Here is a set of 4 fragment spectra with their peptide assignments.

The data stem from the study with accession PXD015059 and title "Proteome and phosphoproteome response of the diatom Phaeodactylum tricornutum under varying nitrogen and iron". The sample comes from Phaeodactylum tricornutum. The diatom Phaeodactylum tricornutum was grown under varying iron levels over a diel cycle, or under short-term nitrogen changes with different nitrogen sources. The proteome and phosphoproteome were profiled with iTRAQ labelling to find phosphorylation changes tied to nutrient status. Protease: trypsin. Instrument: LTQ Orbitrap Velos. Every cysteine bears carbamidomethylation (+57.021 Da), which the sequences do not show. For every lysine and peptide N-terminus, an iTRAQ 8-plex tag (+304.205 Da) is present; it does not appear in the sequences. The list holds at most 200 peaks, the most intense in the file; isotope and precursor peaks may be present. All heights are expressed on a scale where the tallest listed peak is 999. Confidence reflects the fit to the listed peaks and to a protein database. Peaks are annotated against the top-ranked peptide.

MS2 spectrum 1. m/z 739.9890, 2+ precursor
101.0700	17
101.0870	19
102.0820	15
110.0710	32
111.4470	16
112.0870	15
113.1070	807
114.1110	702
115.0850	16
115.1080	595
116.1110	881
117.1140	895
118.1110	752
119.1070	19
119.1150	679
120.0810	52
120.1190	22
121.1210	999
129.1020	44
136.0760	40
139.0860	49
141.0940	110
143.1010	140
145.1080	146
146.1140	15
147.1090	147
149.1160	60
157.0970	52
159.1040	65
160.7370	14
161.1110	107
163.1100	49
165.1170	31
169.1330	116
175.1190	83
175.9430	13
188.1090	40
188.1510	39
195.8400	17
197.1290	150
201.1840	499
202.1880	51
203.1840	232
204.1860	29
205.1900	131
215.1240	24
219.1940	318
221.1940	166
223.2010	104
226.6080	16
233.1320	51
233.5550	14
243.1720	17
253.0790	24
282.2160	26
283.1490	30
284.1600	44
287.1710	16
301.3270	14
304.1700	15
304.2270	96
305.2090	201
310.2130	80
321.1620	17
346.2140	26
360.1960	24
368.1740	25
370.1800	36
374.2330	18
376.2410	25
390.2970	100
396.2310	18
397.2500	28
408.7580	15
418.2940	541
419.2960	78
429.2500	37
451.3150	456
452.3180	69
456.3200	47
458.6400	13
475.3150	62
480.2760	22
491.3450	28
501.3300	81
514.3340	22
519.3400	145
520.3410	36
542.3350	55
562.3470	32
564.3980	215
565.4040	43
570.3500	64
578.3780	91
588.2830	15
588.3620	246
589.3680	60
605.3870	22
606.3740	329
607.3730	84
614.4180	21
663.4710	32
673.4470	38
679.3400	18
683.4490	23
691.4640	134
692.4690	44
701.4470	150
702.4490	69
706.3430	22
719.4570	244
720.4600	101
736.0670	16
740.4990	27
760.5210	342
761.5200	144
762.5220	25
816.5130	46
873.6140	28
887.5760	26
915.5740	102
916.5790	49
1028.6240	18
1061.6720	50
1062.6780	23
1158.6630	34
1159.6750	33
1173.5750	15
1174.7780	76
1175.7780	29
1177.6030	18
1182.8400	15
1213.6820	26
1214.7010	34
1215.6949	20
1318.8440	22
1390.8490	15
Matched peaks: 113.1070 [tag reporter], 114.1110 [tag reporter], 115.1080 [tag reporter], 116.1110 [tag reporter], 117.1140 [tag reporter], 118.1110 [tag reporter], 119.1070 [tag reporter], 119.1150 [tag reporter], 120.1190 [tag reporter], 121.1210 [tag reporter], 305.2090 [intact tag], 310.2130 [int(LPV)], 390.2970 [a1], 418.2940 [b1], 419.2960 [b1 M+1], 451.3150 [y1], 452.3180 [y1 M+1], 491.3450 [a2], 501.3300 [b2-H2O], 519.3400 [b2], 520.3410 [b2 M+1], 564.3980 [y2], 565.4040 [y2 M+1], 578.3780 [a3], 588.3620 [b3-H2O], 589.3680 [b3-H2O M+1], 606.3740 [b3], 607.3730 [b3 M+1], 663.4710 [y3], 691.4640 [a4], 692.4690 [a4 M+1], 701.4470 [b4-H2O], 702.4490 [b4-H2O M+1], 719.4570 [b4], 720.4600 [b4 M+1], 760.5210 [y4], 761.5200 [y4 M+1], 762.5220 [y4 M+2], 816.5130 [b5], 873.6140 [y5], 887.5760 [a6], 915.5740 [b6], 916.5790 [b6 M+1], 1061.6720 [y7], 1062.6780 [y7 M+1]
Best hit: LTSLPVIK
Match confidence: 0.99
Next best: -
PTMs: only the fixed ones
Cleavages seen: 7 of 7
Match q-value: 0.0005

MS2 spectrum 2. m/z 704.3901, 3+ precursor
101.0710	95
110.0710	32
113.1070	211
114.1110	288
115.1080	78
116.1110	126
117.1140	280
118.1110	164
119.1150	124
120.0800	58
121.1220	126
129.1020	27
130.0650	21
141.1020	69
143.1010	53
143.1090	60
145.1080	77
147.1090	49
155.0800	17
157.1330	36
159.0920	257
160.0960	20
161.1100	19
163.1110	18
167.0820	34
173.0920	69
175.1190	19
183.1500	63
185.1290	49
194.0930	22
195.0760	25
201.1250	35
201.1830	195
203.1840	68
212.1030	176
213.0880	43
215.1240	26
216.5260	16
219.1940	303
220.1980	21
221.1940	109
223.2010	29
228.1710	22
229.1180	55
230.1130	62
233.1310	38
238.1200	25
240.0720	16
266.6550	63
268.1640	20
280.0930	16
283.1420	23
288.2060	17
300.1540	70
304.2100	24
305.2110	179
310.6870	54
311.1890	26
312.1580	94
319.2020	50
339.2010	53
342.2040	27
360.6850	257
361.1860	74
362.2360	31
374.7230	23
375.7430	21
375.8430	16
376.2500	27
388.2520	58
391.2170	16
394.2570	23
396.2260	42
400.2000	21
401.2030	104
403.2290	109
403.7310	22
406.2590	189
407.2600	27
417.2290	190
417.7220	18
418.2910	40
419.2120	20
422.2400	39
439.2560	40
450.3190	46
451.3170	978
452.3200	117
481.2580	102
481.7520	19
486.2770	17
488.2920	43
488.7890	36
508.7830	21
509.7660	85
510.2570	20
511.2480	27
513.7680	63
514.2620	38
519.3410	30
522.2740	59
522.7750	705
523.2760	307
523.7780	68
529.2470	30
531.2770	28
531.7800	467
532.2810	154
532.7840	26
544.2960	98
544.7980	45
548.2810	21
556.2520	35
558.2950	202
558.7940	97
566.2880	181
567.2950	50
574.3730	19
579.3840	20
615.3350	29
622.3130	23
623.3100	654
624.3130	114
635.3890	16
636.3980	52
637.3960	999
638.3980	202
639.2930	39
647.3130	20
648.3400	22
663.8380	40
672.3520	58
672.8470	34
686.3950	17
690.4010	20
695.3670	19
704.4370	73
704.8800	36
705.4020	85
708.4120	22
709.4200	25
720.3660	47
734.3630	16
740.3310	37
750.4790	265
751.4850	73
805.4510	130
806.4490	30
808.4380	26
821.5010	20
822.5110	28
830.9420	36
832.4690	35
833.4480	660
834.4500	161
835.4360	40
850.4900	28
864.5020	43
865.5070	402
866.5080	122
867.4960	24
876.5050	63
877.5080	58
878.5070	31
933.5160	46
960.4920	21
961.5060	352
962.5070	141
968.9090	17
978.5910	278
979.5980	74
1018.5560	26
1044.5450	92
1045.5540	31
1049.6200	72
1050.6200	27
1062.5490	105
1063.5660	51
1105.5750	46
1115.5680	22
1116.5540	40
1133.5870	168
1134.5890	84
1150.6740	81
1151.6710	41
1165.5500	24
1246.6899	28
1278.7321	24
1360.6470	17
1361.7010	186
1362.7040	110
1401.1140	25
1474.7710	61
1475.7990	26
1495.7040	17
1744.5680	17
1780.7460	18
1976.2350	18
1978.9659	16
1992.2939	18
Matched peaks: 101.0710 [immonium Q], 113.1070 [tag reporter], 114.1110 [tag reporter], 115.1080 [tag reporter], 116.1110 [tag reporter], 117.1140 [tag reporter], 118.1110 [tag reporter], 119.1150 [tag reporter], 121.1220 [tag reporter], 155.0800 [int(GP)], 157.1330 [int(AL-CO)], 159.0920 [immonium W], 160.0960 [immonium W M+1], 173.0920 [int(TA)], 185.1290 [int(AL)], 201.1250 [int(LD-CO)], 212.1030 [int(QT-H2O)], 229.1180 [int(LD)], 230.1130 [int(QT)], 268.1640 [int(GPL)], 300.1540 [int(ALD)], 305.2110 [intact tag], 310.6870 [y2-NH3^2+], 311.1890 [y2-NH3^2+ M+1], 319.2020 [y2^2+], 339.2010 [int(PLQ)], 342.2040 [int(LDL)], 375.7430 [y3^2+], 396.2260 [int(GPLQ)], 401.2030 [int(TALD)], 406.2590 [b1], 407.2600 [b1 M+1], 451.3170 [y1], 452.3200 [y1 M+1], 548.2810 [b2-H2O], 566.2880 [b2], 567.2950 [b2 M+1], 623.3100 [b3], 624.3130 [b3 M+1], 637.3960 [y2], 638.3980 [y2 M+1], 720.3660 [b4], 750.4790 [y3], 751.4850 [y3 M+1], 805.4510 [a5], 806.4490 [a5 M+1], 833.4480 [b5], 834.4500 [b5 M+1], 865.5070 [y4], 866.5080 [y4 M+1], 933.5160 [a6], 961.5060 [b6], 962.5070 [b6 M+1], 978.5910 [y5], 979.5980 [y5 M+1], 1044.5450 [b7-H2O], 1045.5540 [b7-H2O M+1], 1049.6200 [y6], 1050.6200 [y6 M+1], 1062.5490 [b7], 1116.5540 [b8-NH3], 1133.5870 [b8], 1134.5890 [b8 M+1], 1150.6740 [y7], 1151.6710 [y7 M+1], 1278.7321 [y8], 1361.7010 [b10], 1362.7040 [b10 M+1], 1474.7710 [b11]
Best hit: TCGPLQTALDLWK
Match confidence: 0.90
Next best: -
PTMs: only the fixed ones
Cleavages seen: 12 of 12
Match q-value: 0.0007

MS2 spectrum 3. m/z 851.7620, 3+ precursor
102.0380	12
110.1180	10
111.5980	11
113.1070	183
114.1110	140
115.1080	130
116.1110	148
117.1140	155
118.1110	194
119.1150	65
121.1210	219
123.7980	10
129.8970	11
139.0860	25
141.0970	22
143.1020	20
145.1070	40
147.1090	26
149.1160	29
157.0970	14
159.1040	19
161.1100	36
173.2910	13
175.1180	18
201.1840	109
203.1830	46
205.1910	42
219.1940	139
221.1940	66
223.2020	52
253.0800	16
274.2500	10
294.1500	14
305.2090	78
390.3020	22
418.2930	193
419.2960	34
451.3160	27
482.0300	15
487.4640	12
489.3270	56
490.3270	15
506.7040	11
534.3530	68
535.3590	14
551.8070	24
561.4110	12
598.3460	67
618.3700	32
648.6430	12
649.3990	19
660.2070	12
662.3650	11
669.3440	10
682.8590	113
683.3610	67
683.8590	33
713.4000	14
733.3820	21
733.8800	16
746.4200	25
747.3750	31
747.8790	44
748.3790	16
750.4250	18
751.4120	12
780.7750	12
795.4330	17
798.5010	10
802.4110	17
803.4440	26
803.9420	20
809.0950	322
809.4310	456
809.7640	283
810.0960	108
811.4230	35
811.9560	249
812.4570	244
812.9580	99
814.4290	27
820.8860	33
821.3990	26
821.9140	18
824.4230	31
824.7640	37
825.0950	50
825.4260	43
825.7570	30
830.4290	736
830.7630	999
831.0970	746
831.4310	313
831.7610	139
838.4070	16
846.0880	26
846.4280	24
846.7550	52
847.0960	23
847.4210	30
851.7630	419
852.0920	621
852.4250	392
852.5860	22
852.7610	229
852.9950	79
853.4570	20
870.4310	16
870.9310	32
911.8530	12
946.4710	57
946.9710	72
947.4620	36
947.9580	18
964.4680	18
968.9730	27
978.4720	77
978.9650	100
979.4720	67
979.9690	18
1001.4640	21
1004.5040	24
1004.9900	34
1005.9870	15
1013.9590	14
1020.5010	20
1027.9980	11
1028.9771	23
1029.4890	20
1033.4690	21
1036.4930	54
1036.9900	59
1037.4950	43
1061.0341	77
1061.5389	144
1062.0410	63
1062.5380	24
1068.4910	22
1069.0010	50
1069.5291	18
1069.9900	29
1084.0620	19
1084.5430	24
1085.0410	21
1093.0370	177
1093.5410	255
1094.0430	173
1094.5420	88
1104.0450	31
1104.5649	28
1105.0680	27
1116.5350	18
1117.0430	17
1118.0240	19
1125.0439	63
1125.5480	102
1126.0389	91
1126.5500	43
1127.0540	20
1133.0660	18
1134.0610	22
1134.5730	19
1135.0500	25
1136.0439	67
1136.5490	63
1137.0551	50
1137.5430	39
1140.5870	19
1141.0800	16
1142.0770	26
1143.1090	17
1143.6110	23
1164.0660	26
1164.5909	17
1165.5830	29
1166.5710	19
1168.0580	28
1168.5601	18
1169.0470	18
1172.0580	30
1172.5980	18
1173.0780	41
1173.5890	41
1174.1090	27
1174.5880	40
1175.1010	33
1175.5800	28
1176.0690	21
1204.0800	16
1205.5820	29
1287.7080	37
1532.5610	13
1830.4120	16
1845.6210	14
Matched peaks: 113.1070 [tag reporter], 114.1110 [tag reporter], 115.1080 [tag reporter], 116.1110 [tag reporter], 117.1140 [tag reporter], 118.1110 [tag reporter], 119.1150 [tag reporter], 121.1210 [tag reporter], 305.2090 [intact tag], 390.3020 [a1], 418.2930 [b1], 419.2960 [b1 M+1], 451.3160 [y1], 489.3270 [b2], 490.3270 [b2 M+1], 534.3530 [y2-CH4SO], 535.3590 [y2-CH4SO M+1], 551.8070 [b7^2+], 598.3460 [y2], 618.3700 [b3], 682.8590 [b9^2+], 683.3610 [b9^2+ M+1], 683.8590 [b9^2+ M+2], 746.4200 [b4], 747.3750 [b10^2+], 747.8790 [b10^2+ M+1], 748.3790 [b10^2+ M+2], 750.4250 [y4-CH4SO], 814.4290 [y4], 820.8860 [b11^2+], 830.4290 [parent-CH4SO^3+], 830.7630 [parent-CH4SO^3+ M+1], 831.0970 [parent-CH4SO^3+ M+2], 831.4310 [parent-CH4SO^3+ M+3], 846.0880 [parent-NH3^3+], 846.4280 [parent-NH3^3+ M+1], 846.7550 [parent-NH3^3+ M+2], 847.0960 [parent-NH3^3+ M+3], 851.7630 [parent^3+], 852.0920 [parent^3+ M+1], 852.4250 [parent^3+ M+2], 852.7610 [parent^3+ M+3], 870.4310 [b12^2+], 870.9310 [b12^2+ M+1], 978.4720 [b14^2+], 978.9650 [b14^2+ M+1], 979.4720 [b14^2+ M+2], 979.9690 [b14^2+ M+3], 1036.4930 [y15-CH4SO^2+], 1036.9900 [y15-CH4SO^2+ M+1], 1037.4950 [y15-CH4SO^2+ M+2], 1068.4910 [y15^2+], 1069.0010 [y15^2+ M+1]
Best hit: LAEQAERFDEM[Oxidation]VTDM[Oxidation]K
Match confidence: 0.99
Next best: -
PTMs: oxidation on M11 and oxidation on M15
Cleavages seen: 11 of 15
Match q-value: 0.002

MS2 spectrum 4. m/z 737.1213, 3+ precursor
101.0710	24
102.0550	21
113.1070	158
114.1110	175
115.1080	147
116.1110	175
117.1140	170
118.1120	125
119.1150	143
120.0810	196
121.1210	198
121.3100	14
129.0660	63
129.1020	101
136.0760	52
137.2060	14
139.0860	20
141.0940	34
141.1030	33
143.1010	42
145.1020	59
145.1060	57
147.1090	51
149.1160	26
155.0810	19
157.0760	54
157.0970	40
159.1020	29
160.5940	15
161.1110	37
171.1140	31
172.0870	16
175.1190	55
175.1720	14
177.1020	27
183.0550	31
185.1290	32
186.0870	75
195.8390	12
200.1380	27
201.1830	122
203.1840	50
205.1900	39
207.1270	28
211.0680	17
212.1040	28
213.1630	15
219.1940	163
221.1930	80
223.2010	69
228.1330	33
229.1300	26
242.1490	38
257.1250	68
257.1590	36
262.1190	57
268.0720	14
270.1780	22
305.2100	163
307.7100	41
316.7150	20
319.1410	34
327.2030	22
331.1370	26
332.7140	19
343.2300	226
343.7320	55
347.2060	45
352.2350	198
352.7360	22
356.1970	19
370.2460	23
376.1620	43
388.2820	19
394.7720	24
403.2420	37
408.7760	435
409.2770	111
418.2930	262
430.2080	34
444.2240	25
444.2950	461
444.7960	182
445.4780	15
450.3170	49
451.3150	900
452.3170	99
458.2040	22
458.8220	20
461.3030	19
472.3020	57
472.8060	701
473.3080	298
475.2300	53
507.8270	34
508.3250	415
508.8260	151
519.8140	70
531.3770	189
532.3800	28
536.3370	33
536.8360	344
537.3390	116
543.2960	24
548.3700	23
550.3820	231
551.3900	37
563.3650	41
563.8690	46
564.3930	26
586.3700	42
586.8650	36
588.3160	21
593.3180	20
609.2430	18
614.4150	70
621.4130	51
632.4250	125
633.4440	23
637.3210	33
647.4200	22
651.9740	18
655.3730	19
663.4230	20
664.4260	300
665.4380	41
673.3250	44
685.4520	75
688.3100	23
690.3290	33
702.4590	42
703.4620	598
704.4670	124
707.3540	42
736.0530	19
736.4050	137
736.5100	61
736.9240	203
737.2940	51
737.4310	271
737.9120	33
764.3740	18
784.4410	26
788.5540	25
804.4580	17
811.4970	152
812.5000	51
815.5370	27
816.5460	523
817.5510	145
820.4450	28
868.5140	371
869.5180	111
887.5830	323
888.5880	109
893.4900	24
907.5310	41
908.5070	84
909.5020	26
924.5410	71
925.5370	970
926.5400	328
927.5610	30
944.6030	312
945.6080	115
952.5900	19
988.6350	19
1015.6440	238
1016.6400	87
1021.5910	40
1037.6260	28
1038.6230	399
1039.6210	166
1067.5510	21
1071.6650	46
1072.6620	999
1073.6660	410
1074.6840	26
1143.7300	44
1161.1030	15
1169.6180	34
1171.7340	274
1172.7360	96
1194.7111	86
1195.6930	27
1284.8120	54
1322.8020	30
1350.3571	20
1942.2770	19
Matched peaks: 101.0710 [int(AG-CO)], 113.1070 [tag reporter], 114.1110 [tag reporter], 115.1080 [tag reporter], 116.1110 [tag reporter], 117.1140 [tag reporter], 118.1120 [tag reporter], 119.1150 [tag reporter], 121.1210 [tag reporter], 129.0660 [int(AG)], 129.1020 [int(GV-CO)], 157.0970 [int(GV)], 171.1140 [int(LG)], 185.1290 [int(AI)], 186.0870 [int(GAG)], 228.1330 [int(AGV)], 242.1490 [int(IAG)], 257.1250 [int(AGAG)], 262.1190 [int(FN)], 270.1780 [int(GVL)], 305.2100 [intact tag], 319.1410 [int(GFN)], 327.2030 [int(GVLG)], 332.7140 [y3^2+], 376.1620 [int(GGFN)], 418.2930 [b1], 451.3150 [y1], 452.3170 [y1 M+1], 519.8140 [y7^2+], 531.3770 [b2], 532.3800 [b2 M+1], 550.3820 [y2], 551.3900 [y2 M+1], 614.4150 [b3-H2O], 632.4250 [b3], 664.4260 [y3], 685.4520 [b4-H2O], 703.4620 [b4], 704.4670 [b4 M+1], 788.5540 [a5], 811.4970 [y4], 812.5000 [y4 M+1], 816.5460 [b5], 817.5510 [b5 M+1], 868.5140 [y5], 869.5180 [y5 M+1], 887.5830 [b6], 888.5880 [b6 M+1], 908.5070 [y6-NH3], 925.5370 [y6], 926.5400 [y6 M+1], 944.6030 [b7], 945.6080 [b7 M+1], 1015.6440 [b8], 1016.6400 [b8 M+1], 1021.5910 [y7-NH3], 1038.6230 [y7], 1039.6210 [y7 M+1], 1072.6620 [b9], 1073.6660 [b9 M+1], 1143.7300 [a10], 1171.7340 [b10], 1172.7360 [b10 M+1], 1194.7111 [y9], 1284.8120 [b11]
Best hit: IITAIAGAGVLGGFNVK
Match confidence: 0.99
Next best: -
PTMs: only the fixed ones
Cleavages seen: 16 of 16
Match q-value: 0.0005